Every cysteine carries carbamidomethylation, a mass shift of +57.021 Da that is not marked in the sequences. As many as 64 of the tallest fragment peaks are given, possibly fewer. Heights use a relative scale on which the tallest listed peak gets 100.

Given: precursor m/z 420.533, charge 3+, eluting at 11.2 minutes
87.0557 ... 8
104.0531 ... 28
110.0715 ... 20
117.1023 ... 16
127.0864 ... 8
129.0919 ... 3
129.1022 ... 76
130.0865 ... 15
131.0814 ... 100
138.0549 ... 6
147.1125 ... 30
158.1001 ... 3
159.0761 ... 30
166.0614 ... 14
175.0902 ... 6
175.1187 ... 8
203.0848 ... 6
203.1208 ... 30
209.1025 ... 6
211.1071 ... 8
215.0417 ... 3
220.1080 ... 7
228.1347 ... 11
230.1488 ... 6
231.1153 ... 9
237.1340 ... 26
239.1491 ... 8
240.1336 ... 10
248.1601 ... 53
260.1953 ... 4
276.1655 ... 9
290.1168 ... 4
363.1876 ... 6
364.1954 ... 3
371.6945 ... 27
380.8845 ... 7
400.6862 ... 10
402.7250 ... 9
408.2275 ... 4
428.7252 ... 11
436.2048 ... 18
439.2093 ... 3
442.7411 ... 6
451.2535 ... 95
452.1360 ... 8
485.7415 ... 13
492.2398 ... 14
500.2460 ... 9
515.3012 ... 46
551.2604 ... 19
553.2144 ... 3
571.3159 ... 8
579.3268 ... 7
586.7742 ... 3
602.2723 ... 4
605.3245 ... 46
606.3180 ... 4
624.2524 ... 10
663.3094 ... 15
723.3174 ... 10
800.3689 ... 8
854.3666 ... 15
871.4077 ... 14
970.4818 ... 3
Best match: SAMVAHYHDTK - 99%
Protein match: Eukaryotic translation initiation factor 3 subunit A (100116055, A0A7M7GFH7)
Neutral mass: 1258.577 Da
Matched peaks:
104.0531,immonium M
110.0715,immonium H
129.1022,y1-H2O
130.0865,y1-NH3
131.0814,a2
147.1125,y1
159.0761,b2
175.0902,int(AM-CO)
203.0848,int(AM)
203.1208,int(MV-CO)
209.1025,int(AH)
230.1488,y2-H2O
231.1153,int(MV)
248.1601,y2
290.1168,b3
363.1876,y3
400.6862,y6^2+
436.2048,y7^2+
439.2093,int(MVAH)
485.7415,y8^2+
500.2460,y4
551.2604,y9^2+
553.2144,int(HYHD)
586.7742,y10^2+
663.3094,y5
800.3689,y6
871.4077,y7
970.4818,y8

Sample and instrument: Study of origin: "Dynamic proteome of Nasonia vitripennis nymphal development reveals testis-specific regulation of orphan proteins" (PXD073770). In terms of species, the sample is from Nasonia vitripennis. Proteins were digested with trypsin. The instrument was Q Exactive HF.